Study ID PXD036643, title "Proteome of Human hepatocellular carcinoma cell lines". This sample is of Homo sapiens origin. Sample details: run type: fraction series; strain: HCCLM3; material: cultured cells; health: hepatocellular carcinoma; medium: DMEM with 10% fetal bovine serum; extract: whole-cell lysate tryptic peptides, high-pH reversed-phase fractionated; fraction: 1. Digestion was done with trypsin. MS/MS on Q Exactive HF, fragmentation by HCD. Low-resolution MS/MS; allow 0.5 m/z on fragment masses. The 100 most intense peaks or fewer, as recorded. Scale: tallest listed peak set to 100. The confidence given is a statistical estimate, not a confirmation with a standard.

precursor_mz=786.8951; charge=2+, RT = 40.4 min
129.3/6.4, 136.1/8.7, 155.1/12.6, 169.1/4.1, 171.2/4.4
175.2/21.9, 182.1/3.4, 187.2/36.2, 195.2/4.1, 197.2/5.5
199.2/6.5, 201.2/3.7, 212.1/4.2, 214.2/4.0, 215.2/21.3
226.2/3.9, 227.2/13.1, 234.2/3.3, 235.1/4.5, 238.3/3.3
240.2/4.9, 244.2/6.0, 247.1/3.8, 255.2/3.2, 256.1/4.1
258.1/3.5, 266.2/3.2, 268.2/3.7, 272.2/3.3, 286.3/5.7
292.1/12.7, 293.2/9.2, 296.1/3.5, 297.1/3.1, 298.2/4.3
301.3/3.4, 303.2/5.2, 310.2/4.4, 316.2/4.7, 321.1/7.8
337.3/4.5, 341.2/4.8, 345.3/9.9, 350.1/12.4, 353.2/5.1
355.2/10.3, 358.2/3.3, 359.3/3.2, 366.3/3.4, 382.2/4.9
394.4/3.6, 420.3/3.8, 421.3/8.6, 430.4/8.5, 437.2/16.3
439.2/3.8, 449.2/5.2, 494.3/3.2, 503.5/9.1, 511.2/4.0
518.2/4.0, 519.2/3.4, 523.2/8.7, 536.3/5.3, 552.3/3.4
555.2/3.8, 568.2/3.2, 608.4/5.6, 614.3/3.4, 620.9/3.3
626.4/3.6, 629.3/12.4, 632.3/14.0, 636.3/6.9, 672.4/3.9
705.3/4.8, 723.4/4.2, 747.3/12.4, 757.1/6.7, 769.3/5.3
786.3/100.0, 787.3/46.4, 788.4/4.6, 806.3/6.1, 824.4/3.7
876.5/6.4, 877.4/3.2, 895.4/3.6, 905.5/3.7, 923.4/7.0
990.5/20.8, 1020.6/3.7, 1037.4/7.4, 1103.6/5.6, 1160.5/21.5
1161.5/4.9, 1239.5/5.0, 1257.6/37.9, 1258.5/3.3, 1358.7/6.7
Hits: {"TITPGLNEDESLQR": 0.99}
Mods: none
Elemental formula: C65H109N19O26
Protein: Peripheral plasma membrane protein CASK (CASK, O14936)
Organism: Homo sapiens
Observed mass: 1571.776 Da
Cleavage: one end was not made by the enzyme
Order taken from the database: T1-I2, E10-L12
What each peak is:
175.2: y1
187.2: a2
197.2: b2-H2O
215.2: b2
298.2: b3-H2O
303.2: y2
316.2: b3
552.3: y9++
629.3: y11++
632.3: y5
747.3: y6
876.5: y7
877.4: y7 M+1
923.4: b9-H2O
990.5: y8
1103.6: y9
1160.5: y10
1161.5: y10 M+1
1257.6: y11
1258.5: y11 M+1
1358.7: y12